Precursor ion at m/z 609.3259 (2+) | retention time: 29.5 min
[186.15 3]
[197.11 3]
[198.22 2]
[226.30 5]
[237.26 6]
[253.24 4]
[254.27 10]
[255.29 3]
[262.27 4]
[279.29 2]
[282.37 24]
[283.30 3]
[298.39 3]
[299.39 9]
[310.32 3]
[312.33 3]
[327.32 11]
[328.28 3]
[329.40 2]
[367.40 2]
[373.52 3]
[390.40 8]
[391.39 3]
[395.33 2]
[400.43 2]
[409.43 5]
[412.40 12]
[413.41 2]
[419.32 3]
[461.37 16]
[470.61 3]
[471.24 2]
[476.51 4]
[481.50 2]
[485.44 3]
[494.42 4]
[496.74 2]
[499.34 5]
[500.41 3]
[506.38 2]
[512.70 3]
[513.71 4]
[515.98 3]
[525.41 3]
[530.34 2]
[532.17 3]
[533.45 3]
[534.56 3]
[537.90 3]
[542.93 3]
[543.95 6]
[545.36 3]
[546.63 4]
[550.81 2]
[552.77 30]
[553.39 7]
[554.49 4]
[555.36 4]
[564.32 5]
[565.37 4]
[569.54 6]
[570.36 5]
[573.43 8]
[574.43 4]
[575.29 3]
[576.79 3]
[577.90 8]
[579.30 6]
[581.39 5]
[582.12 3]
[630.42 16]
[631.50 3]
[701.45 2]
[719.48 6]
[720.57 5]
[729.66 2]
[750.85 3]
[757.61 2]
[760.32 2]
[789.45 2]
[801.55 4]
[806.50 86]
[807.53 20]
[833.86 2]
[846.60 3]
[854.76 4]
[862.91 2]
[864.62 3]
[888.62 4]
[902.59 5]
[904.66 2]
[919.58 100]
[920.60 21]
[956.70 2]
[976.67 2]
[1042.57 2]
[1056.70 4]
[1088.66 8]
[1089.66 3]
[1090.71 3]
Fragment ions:
ion	m/z
y(2)	262.27
b(2)-NH3	282.37
b(2)	299.39
y(3)	390.40
y(3) isotope	391.39
b(3)	412.40
b(3) isotope	413.41
y(4)	461.37
b(4)-H2O	481.50
y(9)^2+	552.77
y(5)-NH3	573.43
y(5)-NH3 isotope	574.43
y(6)-H2O	701.45
y(6)	719.48
b(6)	757.61
y(7)-NH3	789.45
y(7)	806.50
y(7) isotope	807.53
y(8)-NH3	902.59
y(8)	919.58
y(8) isotope	920.60
b(8)	956.70
Proposed sequence: LK(+57.02)ISEEAQSR
Posterior probability: 0.80
Also possible: (+57.02)-LKISEEAQSR (0.05)
Organism: Drosophila melanogaster

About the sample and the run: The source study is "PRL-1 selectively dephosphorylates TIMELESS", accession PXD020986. Source organism: Drosophila melanogaster. Conditions of this sample: strain: S2; material: cells, immunoprecipitated gel band. Proteins were subjected to digestion with trypsin. Fragmentation was carried out by CID, with LTQ Orbitrap Elite as the instrument. Fragments were measured at unit resolution, so match them within 0.5 m/z.